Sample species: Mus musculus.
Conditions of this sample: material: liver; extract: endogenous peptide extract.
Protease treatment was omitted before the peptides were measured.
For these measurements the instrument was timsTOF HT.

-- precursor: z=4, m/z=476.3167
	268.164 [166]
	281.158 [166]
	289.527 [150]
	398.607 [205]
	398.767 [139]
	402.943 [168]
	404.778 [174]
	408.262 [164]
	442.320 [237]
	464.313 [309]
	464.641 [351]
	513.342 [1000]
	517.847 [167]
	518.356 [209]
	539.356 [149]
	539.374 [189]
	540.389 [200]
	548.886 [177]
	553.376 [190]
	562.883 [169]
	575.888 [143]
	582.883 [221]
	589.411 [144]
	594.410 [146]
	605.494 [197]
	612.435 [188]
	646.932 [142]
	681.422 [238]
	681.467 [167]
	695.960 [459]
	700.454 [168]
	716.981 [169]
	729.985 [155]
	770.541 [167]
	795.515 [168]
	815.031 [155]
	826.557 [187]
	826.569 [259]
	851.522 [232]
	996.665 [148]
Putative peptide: PKGKKAKGKKVAPAPAVVK [good, 90%]
Modifications: none
Theoretical neutral mass: 1901.2302 Da
Explained intensity: 31%
Bonds covered: 8 of 18
From protein: Large ribosomal subunit protein eL8 (Rpl7a, P12970)
Residues: 2-20
What each peak is: 268.16 is int. VAP; 513.34 is y5; 517.85 is b10-17^2+; 539.37 is b5; 575.89 is b11^2+; 582.88 is y12^2+; 646.93 is y13^2+; 681.42 is y7; 795.52 is b8; 851.52 is y9